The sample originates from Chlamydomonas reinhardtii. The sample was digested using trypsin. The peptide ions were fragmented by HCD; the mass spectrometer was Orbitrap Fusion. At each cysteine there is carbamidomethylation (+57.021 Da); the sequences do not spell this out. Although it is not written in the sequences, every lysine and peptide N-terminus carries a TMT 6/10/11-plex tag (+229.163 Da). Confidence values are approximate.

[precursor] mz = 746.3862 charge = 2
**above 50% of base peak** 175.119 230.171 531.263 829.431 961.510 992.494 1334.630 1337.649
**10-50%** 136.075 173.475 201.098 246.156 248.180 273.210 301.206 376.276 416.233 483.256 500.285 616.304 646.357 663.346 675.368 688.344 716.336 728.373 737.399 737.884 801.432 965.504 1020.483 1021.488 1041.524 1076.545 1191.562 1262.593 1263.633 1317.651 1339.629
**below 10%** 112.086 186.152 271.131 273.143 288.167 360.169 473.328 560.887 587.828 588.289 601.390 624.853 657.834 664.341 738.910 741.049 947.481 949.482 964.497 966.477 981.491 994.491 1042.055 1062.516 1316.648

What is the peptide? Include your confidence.
ADDGQLYPLDR (high)

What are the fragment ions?
175.119 is y1 | 961.510 is y8 | 531.263 is b3 | 829.431 is b6 | 230.171 is intact tag | 992.494 is b7 | 716.336 is b5 | 1317.651 is b10 | 1076.545 is y9 | 737.884 is precursor-17^2 | 500.285 is y4 | 416.233 is b2 | 483.256 is y4-17 | 136.075 is Imm-Y | 801.432 is a6 | 1191.562 is y10 | 663.346 is y5 | 688.344 is a5 | 273.210 is a1 | 301.206 is b1 | 965.504 is a7 M+1 | 964.497 is a7 | 588.289 is b4 | 112.086 is Imm-R-17

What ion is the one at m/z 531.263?
Peak at m/z 531.263, assigned b3: the first 3 residues (ADD), charge 1+.

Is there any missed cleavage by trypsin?
Zero missed sites.

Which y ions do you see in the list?
y1, y4, y5, y8, y9 and y10.